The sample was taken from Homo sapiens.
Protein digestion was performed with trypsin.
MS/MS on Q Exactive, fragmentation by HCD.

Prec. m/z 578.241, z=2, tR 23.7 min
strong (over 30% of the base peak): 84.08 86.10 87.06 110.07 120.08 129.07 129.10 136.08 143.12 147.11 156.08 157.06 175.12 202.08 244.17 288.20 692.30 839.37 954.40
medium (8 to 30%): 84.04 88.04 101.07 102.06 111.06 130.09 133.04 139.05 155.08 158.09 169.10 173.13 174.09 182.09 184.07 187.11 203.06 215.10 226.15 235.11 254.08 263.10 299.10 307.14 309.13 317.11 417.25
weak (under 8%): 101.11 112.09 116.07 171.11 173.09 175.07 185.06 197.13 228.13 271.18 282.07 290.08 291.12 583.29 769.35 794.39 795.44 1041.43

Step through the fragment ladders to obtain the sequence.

From precursor m/z 578.241 and charge 2+, the neutral mass comes to 1154.467 Da.

y series, read from the C-terminus, beginning at water plus a proton (19.018):
y1 175.12: +156.10 = R
y2 288.20: +113.08 = L/I
y3 417.25: +129.05 = E
y5 692.30: +275.05 = possibly C(+57.02) + D
y6 839.37: +147.07 = F
y7 954.40: +115.03 = D
y8 1041.43: +87.03 = S
From the final y ion to the full peptide (MH+): 114.04 = G with the terminal +57.02

Stepping through the b ions from the N-terminus, beginning from a proton (1.007):
b2 202.08: +201.07 = possibly N + S
b3 317.11: +115.03 = D

From these steps alone: [Carbamidomethyl]-GSDF(275.05 Da)ELR. I and L are not distinguished.

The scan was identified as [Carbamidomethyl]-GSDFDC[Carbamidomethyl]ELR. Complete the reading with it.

DC[Carbamidomethyl] accounts for the 275.05 gap (calc. 275.058).
Whole peptide: calculated 1154.466 Da, measured 1154.467.

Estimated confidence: 90%
Peaks accounted for:
* 175.12 = y1
* 288.20 = y2
* 417.25 = y3
* 692.30 = y5
* 839.37 = y6
* 954.40 = y7
* 1041.43 = y8
* 202.08 = b2
* 317.11 = b3
* 158.09 = y1-NH3
* 271.18 = y2-NH3
* 184.07 = b2-H2O
* 299.10 = b3-H2O
* 87.06 = a1
* 174.09 = a2
* 175.07 = internal SD-CO
* 185.06 = internal SD-H2O
* 203.06 = internal SD
* 235.11 = internal DF-CO
* 263.10 = internal DF
* 290.08 = internal C[Carbamidomethyl]E
* 84.04 = immonium E-H2O
* 86.10 = immonium L/I
* 88.04 = immonium D
* 102.06 = immonium E
* 112.09 = immonium R-NH3
* 120.08 = immonium F
* 133.04 = immonium C(cam)